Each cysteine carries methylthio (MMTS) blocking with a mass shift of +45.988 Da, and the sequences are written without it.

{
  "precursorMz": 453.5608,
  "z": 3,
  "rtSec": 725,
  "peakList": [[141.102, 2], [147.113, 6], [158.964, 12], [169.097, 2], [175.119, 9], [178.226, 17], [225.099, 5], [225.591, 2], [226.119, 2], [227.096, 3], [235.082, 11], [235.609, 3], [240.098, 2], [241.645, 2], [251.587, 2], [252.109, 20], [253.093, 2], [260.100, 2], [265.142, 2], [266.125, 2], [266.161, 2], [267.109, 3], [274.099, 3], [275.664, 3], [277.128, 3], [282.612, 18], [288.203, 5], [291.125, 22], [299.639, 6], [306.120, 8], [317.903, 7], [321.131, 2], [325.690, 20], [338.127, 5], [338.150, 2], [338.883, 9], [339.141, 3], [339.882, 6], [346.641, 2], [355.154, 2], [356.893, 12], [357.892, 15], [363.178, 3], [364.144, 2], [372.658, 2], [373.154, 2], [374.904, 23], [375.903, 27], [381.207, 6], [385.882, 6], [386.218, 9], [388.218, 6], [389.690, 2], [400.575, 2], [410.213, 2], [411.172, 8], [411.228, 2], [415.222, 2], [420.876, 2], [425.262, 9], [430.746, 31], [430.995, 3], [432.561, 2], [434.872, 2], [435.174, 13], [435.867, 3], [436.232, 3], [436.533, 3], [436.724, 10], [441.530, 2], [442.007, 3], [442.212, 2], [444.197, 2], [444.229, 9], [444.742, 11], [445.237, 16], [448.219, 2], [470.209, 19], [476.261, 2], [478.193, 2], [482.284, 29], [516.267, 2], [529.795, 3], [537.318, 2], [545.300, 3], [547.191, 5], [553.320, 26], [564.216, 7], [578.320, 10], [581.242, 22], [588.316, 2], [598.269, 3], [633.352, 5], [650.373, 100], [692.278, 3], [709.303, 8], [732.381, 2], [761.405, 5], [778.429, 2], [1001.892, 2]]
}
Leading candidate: NHSNQQPAGHLR
How sure: very strong, 99%
Also possible: -
Modified residues: none | Formula: C55H87N23O18 | Error: +0.5 ppm | Explained intensity: 51% | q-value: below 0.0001 | Precursor neutral mass: 1357.661 Da
Interpreted peaks: 141.102 -> PA-28 internal | 169.097 -> PA internal | 175.119 -> y1 | 225.099 -> HS internal | 226.119 -> QP internal | 227.096 -> b4(2+) | 235.082 -> b2-17 | 241.645 -> y4(2+) | 252.109 -> b2 | 266.125 -> AGH internal | 282.612 -> b5-17(2+) | 288.203 -> y2 | 291.125 -> b5(2+) | 321.131 -> b3-18 | 325.690 -> y6(2+) | 339.141 -> b3 | 346.641 -> b6-17(2+) | 355.154 -> b6(2+) | 363.178 -> PAGH internal | 381.207 -> y7-17(2+) | 425.262 -> y3 | 435.174 -> b4-18 | 445.237 -> y8-17(2+) | 476.261 -> PAGHL internal | 482.284 -> y4 | 553.320 -> y5 | 564.216 -> b5-17 | 581.242 -> b5 | 633.352 -> y6-17 | 650.373 -> y6 | 692.278 -> b6-17 | 709.303 -> b6 | 761.405 -> y7-17 | 778.429 -> y7

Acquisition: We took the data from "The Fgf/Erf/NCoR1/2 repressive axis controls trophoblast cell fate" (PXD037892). Biological source: Mus musculus. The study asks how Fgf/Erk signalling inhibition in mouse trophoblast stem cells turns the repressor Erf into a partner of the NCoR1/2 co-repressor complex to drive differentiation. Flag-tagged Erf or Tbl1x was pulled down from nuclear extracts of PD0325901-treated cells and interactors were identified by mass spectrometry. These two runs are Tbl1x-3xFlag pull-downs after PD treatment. Conditions of this sample: strain: TSGFP trophoblast stem cell line; material: trophoblast stem cells; genotype: Tbl1x-3xFlag overexpression; treatment: PD0325901; dose: 3 µM; extract: anti-FLAG co-immunoprecipitation of nuclear extract, on-bead digest; method: Orbitrap Fusion Lumos. Enzyme used for proteolysis: trypsin. Fragmentation = HCD.